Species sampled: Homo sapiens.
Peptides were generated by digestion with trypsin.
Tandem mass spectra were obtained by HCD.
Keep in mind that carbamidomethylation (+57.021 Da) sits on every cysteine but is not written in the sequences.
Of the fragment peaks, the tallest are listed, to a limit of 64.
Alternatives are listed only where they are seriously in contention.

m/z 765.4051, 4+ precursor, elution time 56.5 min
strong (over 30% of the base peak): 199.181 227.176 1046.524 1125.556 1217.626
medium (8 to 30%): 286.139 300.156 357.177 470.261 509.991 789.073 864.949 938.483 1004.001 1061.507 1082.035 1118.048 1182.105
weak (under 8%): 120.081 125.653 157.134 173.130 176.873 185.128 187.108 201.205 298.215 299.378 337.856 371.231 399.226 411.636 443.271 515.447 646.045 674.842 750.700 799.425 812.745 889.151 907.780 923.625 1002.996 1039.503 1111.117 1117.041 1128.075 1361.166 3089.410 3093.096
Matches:
1. LLIADVAISASEFMFEETRNYVKQRK (90%)
PTMs: none
Elemental formula: C137H220N36O41S
Theoretical neutral mass: 3057.5957 Da
Mass error: -1.5 ppm
Share of listed intensity explained: 74%
Protein: Long-chain specific acyl-CoA dehydrogenase, mitochondrial (ACADL, P28330)
Position in protein: 293-318
Protein's organism: Homo sapiens
Precursor neutral mass: 3057.591 Da
Residues the ladder does not order: I3-V6, F15-K26
Matched peaks:
ion	m/z
y18++	1125.56
a2	199.18
b2	227.18
y20++	1217.63
y16++	1046.52
y17++	1082.04
y19++	1182.11
internal ADV	286.14
internal IAD	300.16
y13++	864.95
y14++	938.48
internal ADVA	357.18
y18-NH3++	1117.04
y15++	1003.00
internal IA	185.13
y18+++	750.70
y12++	799.43
internal IADV	399.23
internal IA-CO	157.13
internal LIA	298.22
immonium F	120.08
internal VAIS	371.23